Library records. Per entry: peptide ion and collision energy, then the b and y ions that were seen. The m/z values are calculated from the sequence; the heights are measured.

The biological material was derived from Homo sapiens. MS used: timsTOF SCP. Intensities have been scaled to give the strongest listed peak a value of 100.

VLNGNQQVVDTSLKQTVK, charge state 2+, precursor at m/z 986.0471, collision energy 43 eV
| 246.181 | 65 | <y2>
| 347.229 | 73 | <y3>
| 475.287 | 94 | <y4>
| 498.267 | 100 | <b5>
| 626.326 | 48 | <b6>
| 754.384 | 24 | <b7>
| 904.546 | 61 | <y8>

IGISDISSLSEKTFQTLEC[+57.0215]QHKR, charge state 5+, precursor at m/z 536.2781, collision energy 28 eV
| 284.197 | 30 | <b3>
| 303.214 | 54 | <y2>
| 364.685 | 68 | <y5^2+>
| 371.229 | 43 | <b4>
| 440.273 | 83 | <y3>
| 486.256 | 24 | <b5>
| 568.331 | 69 | <y4>
| 599.340 | 80 | <b6>
| 673.835 | 62 | <y10^2+>
| 724.359 | 100 | <y11^2+>
| 728.362 | 61 | <y5>
| 788.407 | 34 | <y12^2+>
| 857.405 | 53 | <y6>
| 896.444 | 94 | <y14^2+>
| 1071.536 | 37 | <y8>

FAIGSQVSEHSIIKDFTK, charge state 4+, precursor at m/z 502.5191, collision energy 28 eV
| 219.113 | 100 | <b2>
| 248.160 | 78 | <y2>
| 389.218 | 46 | <b4>
| 395.229 | 55 | <y3>
| 476.279 | 43 | <y8^2+>
| 510.256 | 63 | <y4>
| 544.809 | 37 | <y9^2+>
| 572.275 | 51 | <b11^2+>
| 609.330 | 43 | <y10^2+>
| 638.351 | 38 | <y5>
| 652.846 | 50 | <y11^2+>
| 685.359 | 40 | <b13^2+>
| 702.380 | 48 | <y12^2+>
| 703.377 | 36 | <b7>
| 749.407 | 53 | <b14^2+>
| 751.435 | 37 | <y6>
| 809.925 | 51 | <y14^2+>
| 838.436 | 16 | <y15^2+>
| 864.519 | 45 | <y7>
| 951.551 | 37 | <y8>
| 1304.684 | 33 | <y11>

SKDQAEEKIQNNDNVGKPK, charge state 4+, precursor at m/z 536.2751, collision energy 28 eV
| 216.134 | 24 | <b2>
| 244.166 | 100 | <y2>
| 330.153 | 41 | <b6^2+>
| 331.161 | 18 | <b3>
| 372.261 | 4 | <y3>
| 429.282 | 70 | <y4>
| 459.220 | 8 | <b4>
| 493.257 | 21 | <y9^2+>
| 515.264 | 29 | <b9^2+>
| 528.350 | 19 | <y5>
| 530.257 | 30 | <b5>
| 557.286 | 23 | <y10^2+>
| 579.293 | 28 | <b10^2+>
| 636.315 | 27 | <b11^2+>
| 642.393 | 9 | <y6>
| 659.299 | 17 | <b6>
| 677.875 | 9 | <y12^2+>
| 750.850 | 19 | <b13^2+>
| 757.420 | 37 | <y7>
| 788.342 | 22 | <b7>
| 807.871 | 48 | <b14^2+>
| 871.463 | 17 | <y8>
| 916.437 | 4 | <b8>
| 1029.521 | 9 | <b9>
| 1113.565 | 16 | <y10>

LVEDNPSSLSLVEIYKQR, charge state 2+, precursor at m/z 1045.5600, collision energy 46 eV
| 303.178 | 71 | <y2>
| 342.202 | 17 | <b3>
| 431.272 | 36 | <y3>
| 571.272 | 69 | <b5>
| 594.336 | 78 | <y4>
| 836.462 | 69 | <y6>
| 935.531 | 100 | <y7>
| 955.473 | 100 | <b9>
| 1135.647 | 41 | <y9>
| 1422.795 | 42 | <y12>

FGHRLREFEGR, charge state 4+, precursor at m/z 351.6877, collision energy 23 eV
| 232.140 | 87 | <y2>
| 361.183 | 73 | <y3>
| 508.251 | 59 | <y4>
| 522.280 | 100 | <b8^2+>
| 637.294 | 79 | <y5>

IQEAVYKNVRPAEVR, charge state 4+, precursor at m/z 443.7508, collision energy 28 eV
| 274.187 | 82 | <y2>
| 371.193 | 38 | <b3>
| 413.748 | 27 | <y7^2+>
| 416.732 | 37 | <b7^2+>
| 470.770 | 73 | <y8^2+>
| 474.267 | 50 | <y4>
| 534.817 | 100 | <y9^2+>
| 571.320 | 91 | <y5>
| 601.338 | 45 | <b10^2+>
| 616.349 | 93 | <y10^2+>
| 665.883 | 71 | <y11^2+>
| 685.383 | 50 | <b12^2+>
| 701.402 | 48 | <y12^2+>
| 765.923 | 92 | <y13^2+>

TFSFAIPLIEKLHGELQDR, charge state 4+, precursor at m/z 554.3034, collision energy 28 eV
| 249.123 | 77 | <b2>
| 548.299 | 49 | <y9^2+>
| 717.353 | 32 | <y6>
| 725.904 | 100 | <y12^2+>
| 774.431 | 44 | <y13^2+>
| 854.411 | 83 | <y7>
| 967.496 | 54 | <y8>

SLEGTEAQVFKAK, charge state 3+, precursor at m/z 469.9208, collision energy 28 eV
| 218.150 | 34 | <y2>
| 346.245 | 65 | <y3>
| 396.242 | 100 | <y7^2+>
| 488.235 | 39 | <b5>
| 493.313 | 53 | <y4>
| 511.287 | 58 | <y9^2+>
| 592.382 | 44 | <y5>
| 595.806 | 45 | <b11^2+>
| 604.320 | 60 | <y11^2+>
| 631.325 | 71 | <b12^2+>
| 720.440 | 18 | <y6>
| 791.477 | 37 | <y7>
| 920.520 | 34 | <y8>

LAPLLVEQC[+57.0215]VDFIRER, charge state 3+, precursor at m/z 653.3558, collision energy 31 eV
| 282.181 | 83 | <b3>
| 360.711 | 34 | <y5^2+>
| 611.803 | 56 | <y9^2+>
| 676.325 | 62 | <y10^2+>
| 720.415 | 56 | <y5>
| 725.859 | 98 | <y11^2+>
| 782.401 | 100 | <y12^2+>
| 838.943 | 38 | <y13^2+>
| 864.519 | 47 | <b8>
| 887.469 | 52 | <y14^2+>

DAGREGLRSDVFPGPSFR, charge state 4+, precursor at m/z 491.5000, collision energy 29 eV
| 322.187 | 16 | <y2>
| 330.677 | 28 | <y6^2+>
| 350.175 | 15 | <b7^2+>
| 400.194 | 14 | <b4>
| 409.219 | 25 | <y3>
| 428.225 | 18 | <b8^2+>
| 471.741 | 22 | <b9^2+>
| 506.272 | 39 | <y4>
| 529.237 | 38 | <b5>
| 529.255 | 100 | <b10^2+>
| 563.294 | 25 | <y5>
| 578.789 | 29 | <b11^2+>
| 652.323 | 23 | <b12^2+>
| 660.346 | 23 | <y6>
| 699.342 | 16 | <b7>
| 700.849 | 13 | <b13^2+>
| 729.360 | 14 | <b14^2+>
| 807.415 | 12 | <y7>
| 906.483 | 3 | <y8>
| 1156.571 | 6 | <b11>